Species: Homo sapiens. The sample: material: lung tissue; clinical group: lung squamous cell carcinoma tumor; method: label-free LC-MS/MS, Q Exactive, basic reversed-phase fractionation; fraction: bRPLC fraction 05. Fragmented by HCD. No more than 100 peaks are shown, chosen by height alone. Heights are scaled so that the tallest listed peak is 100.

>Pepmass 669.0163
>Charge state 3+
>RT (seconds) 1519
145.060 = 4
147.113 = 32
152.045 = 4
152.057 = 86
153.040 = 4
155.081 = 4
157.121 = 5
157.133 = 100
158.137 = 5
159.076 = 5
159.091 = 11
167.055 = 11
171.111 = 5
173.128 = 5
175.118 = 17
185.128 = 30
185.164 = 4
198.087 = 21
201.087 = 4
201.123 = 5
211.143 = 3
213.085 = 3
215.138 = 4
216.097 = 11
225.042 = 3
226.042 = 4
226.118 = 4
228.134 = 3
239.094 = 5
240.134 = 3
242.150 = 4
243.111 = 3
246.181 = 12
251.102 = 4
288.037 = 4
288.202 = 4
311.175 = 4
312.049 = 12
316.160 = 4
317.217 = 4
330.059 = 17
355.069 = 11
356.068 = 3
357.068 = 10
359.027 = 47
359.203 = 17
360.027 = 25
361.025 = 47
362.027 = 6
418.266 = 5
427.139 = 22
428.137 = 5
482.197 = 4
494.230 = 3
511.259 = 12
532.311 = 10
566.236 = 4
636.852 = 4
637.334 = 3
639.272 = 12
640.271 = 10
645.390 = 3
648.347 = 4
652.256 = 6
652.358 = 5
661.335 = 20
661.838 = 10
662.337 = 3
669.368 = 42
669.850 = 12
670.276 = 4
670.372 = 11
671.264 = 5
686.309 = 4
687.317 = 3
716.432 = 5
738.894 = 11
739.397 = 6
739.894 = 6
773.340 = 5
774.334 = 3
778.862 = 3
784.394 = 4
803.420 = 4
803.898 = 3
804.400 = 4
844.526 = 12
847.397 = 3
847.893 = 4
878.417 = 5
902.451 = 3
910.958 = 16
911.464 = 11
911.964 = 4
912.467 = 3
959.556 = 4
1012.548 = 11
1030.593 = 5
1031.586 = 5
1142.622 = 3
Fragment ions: [(147.113, "y1"), (157.133, "a2"), (158.137, "a2 isotope"), (185.128, "b2"), (198.087, "internal GSA-H2O"), (201.123, "y4-NH3²⁺"), (216.097, "internal GSA"), (242.150, "b3"), (246.181, "y2"), (311.175, "b4-H2O"), (317.217, "y3"), (418.266, "y4"), (511.259, "b6-H2O"), (532.311, "y5"), (636.852, "y12²⁺"), (645.390, "y6"), (716.432, "y7"), (738.894, "y14²⁺"), (739.397, "y14²⁺ isotope"), (739.894, "y14²⁺ 2nd isotope"), (803.420, "y15²⁺"), (844.526, "y8"), (847.397, "b9"), (902.451, "y18-NH3²⁺"), (910.958, "y18²⁺"), (911.464, "y18²⁺ isotope"), (911.964, "y18²⁺ 2nd isotope"), (912.467, "y18²⁺ 3rd isotope"), (959.556, "y9"), (1030.593, "y10")]
Best candidate: AIGSAEGFNQADKAINTAVK (confidence 0.99)
Formula: C86H141N25O30 | Precursor error: -0.3 ppm | Share of listed intensity explained: 35% | Taxon: Homo sapiens | Order taken from the database: A1-I2, S4-A5, G7-F8